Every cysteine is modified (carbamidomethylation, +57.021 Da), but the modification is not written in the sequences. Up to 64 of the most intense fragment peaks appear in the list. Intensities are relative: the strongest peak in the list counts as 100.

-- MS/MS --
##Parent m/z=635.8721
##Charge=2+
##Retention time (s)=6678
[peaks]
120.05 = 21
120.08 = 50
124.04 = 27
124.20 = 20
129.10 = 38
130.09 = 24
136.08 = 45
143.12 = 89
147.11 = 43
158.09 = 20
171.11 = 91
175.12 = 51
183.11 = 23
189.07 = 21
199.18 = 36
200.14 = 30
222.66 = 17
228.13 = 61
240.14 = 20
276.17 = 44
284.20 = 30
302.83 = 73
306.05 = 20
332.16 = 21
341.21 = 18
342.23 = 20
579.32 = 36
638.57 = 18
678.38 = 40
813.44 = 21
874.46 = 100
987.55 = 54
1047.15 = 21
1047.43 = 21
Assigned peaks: a2 143.12, y1-17 158.09, b2 171.11, y1 175.12, internal LGG 228.13, y2 276.17, b3 284.20, y8 874.46, y9 987.55
First choice: AVLLGGELLETR (prob. 90%)
Modified residues: none
Precursor mass error: +0.3 ppm
Source protein: D-2-hydroxyglutarate dehydrogenase (PMI1419, B4EX54)
Position in protein: 182-193
Order not shown by the fragments: A1-V2, G5-E10

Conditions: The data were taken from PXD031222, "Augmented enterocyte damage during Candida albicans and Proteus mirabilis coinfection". Species listed for the study: Candida albicans and Proteus mirabilis HI4320. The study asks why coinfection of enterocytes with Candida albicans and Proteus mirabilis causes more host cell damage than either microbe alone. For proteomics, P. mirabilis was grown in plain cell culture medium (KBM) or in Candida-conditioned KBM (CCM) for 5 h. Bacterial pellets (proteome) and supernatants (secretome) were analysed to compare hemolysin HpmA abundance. Sample conditions: strain: HI4320; medium: KBM cell culture medium; treatment: none (unconditioned medium); time: 5 h. Peptides were produced with trypsin as the protease. Instrument | Q Exactive HF.